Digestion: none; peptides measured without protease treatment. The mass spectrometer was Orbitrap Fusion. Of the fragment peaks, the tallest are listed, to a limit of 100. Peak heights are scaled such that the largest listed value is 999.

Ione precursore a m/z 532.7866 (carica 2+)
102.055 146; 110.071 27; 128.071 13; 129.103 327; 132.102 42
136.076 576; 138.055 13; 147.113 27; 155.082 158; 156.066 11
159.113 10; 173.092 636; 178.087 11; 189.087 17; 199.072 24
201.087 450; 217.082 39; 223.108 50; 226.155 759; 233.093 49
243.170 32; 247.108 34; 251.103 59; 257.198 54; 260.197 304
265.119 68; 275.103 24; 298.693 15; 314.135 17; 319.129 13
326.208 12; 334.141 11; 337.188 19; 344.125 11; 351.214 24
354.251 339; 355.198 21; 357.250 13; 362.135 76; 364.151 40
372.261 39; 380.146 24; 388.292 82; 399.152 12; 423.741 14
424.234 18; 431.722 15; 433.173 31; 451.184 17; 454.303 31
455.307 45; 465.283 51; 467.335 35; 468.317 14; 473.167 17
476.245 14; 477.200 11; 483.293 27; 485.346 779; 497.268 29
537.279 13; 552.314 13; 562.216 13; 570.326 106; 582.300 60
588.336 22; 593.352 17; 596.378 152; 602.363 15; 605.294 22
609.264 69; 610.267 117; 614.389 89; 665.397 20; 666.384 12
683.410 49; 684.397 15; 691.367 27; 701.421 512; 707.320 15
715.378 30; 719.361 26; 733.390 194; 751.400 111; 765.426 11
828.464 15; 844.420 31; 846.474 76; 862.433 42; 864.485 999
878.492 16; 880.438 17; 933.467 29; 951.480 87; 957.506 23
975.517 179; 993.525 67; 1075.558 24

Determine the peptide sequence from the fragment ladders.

The neutral mass is 1063.559 Da for the 2+ precursor at m/z 532.7866.

y ions in order from the C-terminus, measured from water plus a proton (19.018):
y1 132.102: +113.084 = L/I
y2 260.197: +128.095 = K
y3 388.292: +128.095 = K
y4 485.346: +97.054 = P
y5 614.389: +129.043 = E
y6 701.421: +87.032 = S
y7 864.485: +163.064 = Y
y8 993.525: +129.040 = E
Remainder from the last y ion to MH+: 71.04 = A

With a proton (1.007) as the starting point, the b ladder from the N-terminus reads:
b2 201.087: +200.080 = a gap that fits A + E, or C + P (order open)
b3 364.151: +163.064 = Y
b4 451.184: +87.033 = S
b ion 933.467: +482.283 = residues not identified by this step
The last b ion falls 113.09 short of MH+ minus water, which corresponds to L/I

Calculated mass 1063.555 Da; matched peptide AEYSEPKKL. These steps cannot tell L from I.

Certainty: very strong, 99%
Fragment matches: 102.055: E immonium; 132.102: y1; 136.076: Y immonium; 173.092: a2; 189.087: int SE-CO; 199.072: int SE-H2O; 201.087: b2; 217.082: int SE; 223.108: int YS-CO; 226.155: int PK; 233.093: int YS-H2O; 243.170: y2-NH3; 251.103: int YS; 257.198: int KK; 260.197: y2; 298.693: y5-H2O^2; 314.135: int SEP; 337.188: int EPK-H2O; 351.214: y6^2; 354.251: int PKK; 355.198: int EPK; 362.135: int EYS-H2O; 364.151: b3; 380.146: int EYS; 388.292: y3; 423.741: y7-H2O^2; 424.234: y7-NH3^2; 433.173: b4-H2O; 451.184: b4; 467.335: y4-H2O; 468.317: y4-NH3; 477.200: int YSEP; 483.293: int EPKK; 485.346: y4; 497.268: y8^2; 562.216: b5-H2O; 596.378: y5-H2O; 614.389: y5; 683.410: y6-H2O; 684.397: y6-NH3; 701.421: y6; 846.474: y7-H2O; 864.485: y7; 933.467: b8; 975.517: y8-H2O; 993.525: y8